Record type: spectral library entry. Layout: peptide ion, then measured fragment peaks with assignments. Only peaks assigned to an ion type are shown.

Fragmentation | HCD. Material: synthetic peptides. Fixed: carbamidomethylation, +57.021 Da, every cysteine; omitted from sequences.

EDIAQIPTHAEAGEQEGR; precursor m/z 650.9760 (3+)
{641.294, 100} (y12++)
{697.836, 45} (y13++)
{797.384, 44} (y15++)
{761.866, 20} (y14++)
{753.354, 17} (y14-NH3++)
{245.077, 14} (b2)
{411.187, 13} (b4-H2O)
{539.246, 12} (b5-H2O)
{853.926, 12} (y16++)
{340.150, 11} (b3-H2O)
{358.161, 7} (b3)
{752.861, 6} (y14-H2O++)
{200.103, 5} (int AQ)
{542.244, 5} (y10++)
{632.288, 5} (y12-H2O++)
{675.306, 5} (y6)
{746.343, 4} (y7)
{557.256, 4} (b5)
{670.338, 4} (b6)
{313.187, 4} (int IAQ)
{1281.585, 3} (y12)
{227.066, 3} (b2-H2O)
{429.196, 3} (b4)
{946.420, 3} (y9)
{911.941, 3} (y17++ 13C)
{875.382, 2} (y8)
{428.214, 2} (int DIAQ)
{911.444, 2} (y17++)
{536.246, 2} (int PTHAE)
{569.620, 2} (y16+++)
{489.240, 2} (y4)
{592.766, 2} (y11++)
{185.128, 2} (int IA)
{232.140, 1} (y2)
{217.082, 1} (a2)
{330.165, 1} (a3)
{688.831, 1} (y13-H2O++)
{214.155, 1} (int QI-CO)
{242.150, 1} (int QI)
{644.977, 1} (precursor-H2O+++)
{788.872, 1} (y15-NH3++)
{531.926, 1} (y15+++)
{407.204, 1} (int PTHA)
Chance of being right: 0.99

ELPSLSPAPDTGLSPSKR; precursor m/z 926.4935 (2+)
{917.492, 100} (precursor-H2O++)
{805.432, 84} (y16++)
{1225.654, 28} (y12)
{1312.679, 14} (y13)
{627.334, 12} (b6)
{845.484, 10} (y8)
{1057.562, 8} (y10)
{656.848, 7} (y13++)
{861.973, 6} (y17++)
{609.326, 6} (b6-H2O)
{522.294, 6} (b5-H2O)
{385.208, 6} (int PSLS)
{1007.512, 6} (b10)
{613.331, 6} (y12++)
{540.298, 4} (b5)
{795.432, 3} (b8)
{175.119, 3} (y1)
{487.298, 3} (y4)
{280.165, 3} (int LPS-H2O)
{796.423, 3} (y16-H2O++)
{713.390, 2} (y14++)
{574.333, 2} (y5)
{1128.605, 1} (y11)
{1609.851, 1} (y16)
{298.175, 1} (int LPS)
{243.134, 1} (b2)
{427.221, 1} (b4)
{599.336, 1} (a6)
{1365.677, 1} (b14)
{409.207, 1} (b4-H2O)
{553.300, 1} (int PSLSPA)
Chance of being right: 0.99

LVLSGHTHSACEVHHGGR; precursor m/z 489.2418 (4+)
{581.269, 100} (y16+++)
{185.165, 25} (a2)
{543.574, 19} (y15+++)
{213.159, 14} (b2)
{614.291, 11} (y17+++)
{514.563, 4} (y14+++)
{436.454, 3} (y16++++ 13C)
{436.204, 3} (y16++++)
{623.778, 3} (y11++)
{426.221, 2} (y4)
{495.891, 2} (y13+++ 13C)
{674.303, 2} (y12++)
{555.250, 2} (y10++)
{495.557, 2} (y13+++)
{331.678, 2} (y6++)
{282.143, 1} (y5++)
{563.276, 1} (y5)
{289.161, 1} (y3)
Chance of being right: 0.99